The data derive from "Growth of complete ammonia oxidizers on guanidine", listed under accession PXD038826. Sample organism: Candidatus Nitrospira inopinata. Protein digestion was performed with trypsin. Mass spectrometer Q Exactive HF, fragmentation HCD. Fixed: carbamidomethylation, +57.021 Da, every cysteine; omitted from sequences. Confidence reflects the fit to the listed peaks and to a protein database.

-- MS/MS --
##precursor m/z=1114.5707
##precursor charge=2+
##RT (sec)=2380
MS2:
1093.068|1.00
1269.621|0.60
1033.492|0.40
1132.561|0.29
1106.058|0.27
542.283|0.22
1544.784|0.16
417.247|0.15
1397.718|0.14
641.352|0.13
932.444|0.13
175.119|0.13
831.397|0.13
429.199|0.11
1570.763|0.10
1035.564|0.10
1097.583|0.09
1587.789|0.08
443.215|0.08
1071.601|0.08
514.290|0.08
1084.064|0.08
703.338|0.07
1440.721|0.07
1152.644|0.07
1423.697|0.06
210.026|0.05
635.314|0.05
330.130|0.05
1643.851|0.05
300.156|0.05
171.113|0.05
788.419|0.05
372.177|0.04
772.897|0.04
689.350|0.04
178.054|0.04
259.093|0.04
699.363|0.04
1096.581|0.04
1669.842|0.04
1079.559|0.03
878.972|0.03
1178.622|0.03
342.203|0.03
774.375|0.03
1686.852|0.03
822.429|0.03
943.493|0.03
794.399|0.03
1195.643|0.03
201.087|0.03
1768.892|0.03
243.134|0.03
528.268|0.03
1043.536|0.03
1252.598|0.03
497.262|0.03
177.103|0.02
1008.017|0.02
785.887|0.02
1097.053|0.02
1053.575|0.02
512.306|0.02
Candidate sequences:
- VAEELVFK[Carbamyl]HVTTGAGNDLER (fairly high)
Chemical formula: C96H154N28O33
Precursor mass error: +1.6 ppm
Share of listed intensity explained: 63%
Cleavages seen: 15 of 19
Taxon: Candidatus Nitrospira
Measured neutral mass: 2227.127 Da
Residues whose order the peaks leave open: V1-A2, G15-D17, L18-E19
Fragment matches:
171.113  b2
175.119  y1
201.087  int(AE)
243.134  int(EL)
259.093  int(EE)
300.156  b3
330.130  int(AEE)
342.203  int(ELV)
372.177  int(EEL)
417.247  y3
429.199  b4
443.215  int(AEEL)
514.290  a5
542.283  b5
635.314  y12^2+
641.352  b6
703.338  y6
774.375  y7
785.887  y14-NH3^2+
788.419  b7
794.399  y14^2+
831.397  y8
932.444  y9
1033.492  y10
1079.559  b9-NH3
1096.581  b9
1106.058  prec-NH3^2+
1132.561  y11
1178.622  b10-NH3
1195.643  b10
1252.598  y12-NH3
1269.621  y12
1423.697  y13-NH3
1440.721  y13
1570.763  y14-NH3
1587.789  y14
1669.842  y15-NH3
1686.852  y15